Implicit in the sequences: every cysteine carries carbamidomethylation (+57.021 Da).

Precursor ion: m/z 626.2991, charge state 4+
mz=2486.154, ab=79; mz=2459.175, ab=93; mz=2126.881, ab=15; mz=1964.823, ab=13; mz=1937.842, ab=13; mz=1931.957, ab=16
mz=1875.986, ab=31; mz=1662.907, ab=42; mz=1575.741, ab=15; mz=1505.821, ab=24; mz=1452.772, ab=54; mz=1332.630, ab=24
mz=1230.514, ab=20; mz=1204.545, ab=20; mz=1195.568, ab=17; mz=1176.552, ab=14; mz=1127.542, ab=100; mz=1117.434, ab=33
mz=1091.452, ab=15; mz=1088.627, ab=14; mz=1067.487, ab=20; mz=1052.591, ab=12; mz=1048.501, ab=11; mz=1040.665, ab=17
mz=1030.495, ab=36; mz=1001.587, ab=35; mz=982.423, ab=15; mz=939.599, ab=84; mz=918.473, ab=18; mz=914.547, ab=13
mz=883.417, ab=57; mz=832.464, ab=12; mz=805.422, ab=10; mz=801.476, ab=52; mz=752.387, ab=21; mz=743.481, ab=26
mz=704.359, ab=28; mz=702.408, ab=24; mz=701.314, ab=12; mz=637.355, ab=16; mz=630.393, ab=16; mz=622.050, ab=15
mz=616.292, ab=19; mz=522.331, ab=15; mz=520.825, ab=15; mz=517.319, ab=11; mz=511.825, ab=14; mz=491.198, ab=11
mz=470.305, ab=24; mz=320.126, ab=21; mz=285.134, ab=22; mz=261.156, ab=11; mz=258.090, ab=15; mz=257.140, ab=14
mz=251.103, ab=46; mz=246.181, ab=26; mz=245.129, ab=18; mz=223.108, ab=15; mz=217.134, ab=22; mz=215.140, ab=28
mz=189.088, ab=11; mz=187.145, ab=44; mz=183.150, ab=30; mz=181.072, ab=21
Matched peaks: 246.181 y(2), 522.331 y(4), 637.355 y(5), 752.387 y(6), 883.417 y(7), 1030.495 y(8), 1127.542 y(9), 285.134 b(2), 1091.452 b(8), 1204.545 b(9), 982.423 b(15)-NH3^2, 2126.881 b(16)-NH3, 257.140 a(2), 622.050 p-NH3^4, 491.198 internal PFMD
Peptide matches:
1. HFNEYRDELK(carb)PFMDDYLVK - tentative, 60%
2. (carb)-HFNEYRDELKPFMDDYLVK - doubtful, 5%

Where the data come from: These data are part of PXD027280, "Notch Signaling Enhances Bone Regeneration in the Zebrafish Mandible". Material from Danio rerio was analysed. The study asks how Notch signaling affects bone regeneration after mandibular injury in zebrafish, using pharmacological Notch inhibition and conditional transgenic Notch stimulation. Proteomics of the regenerating mandible tissue was used to examine how Notch shapes the metabolic landscape of the callus. Recorded for this sample: material: regenerating mandible tissue. The sample was digested using trypsin. Spectra from Q Exactive HF. Peaks come from MaxQuant's processed lists, in which most multiply charged fragments are given as 1+.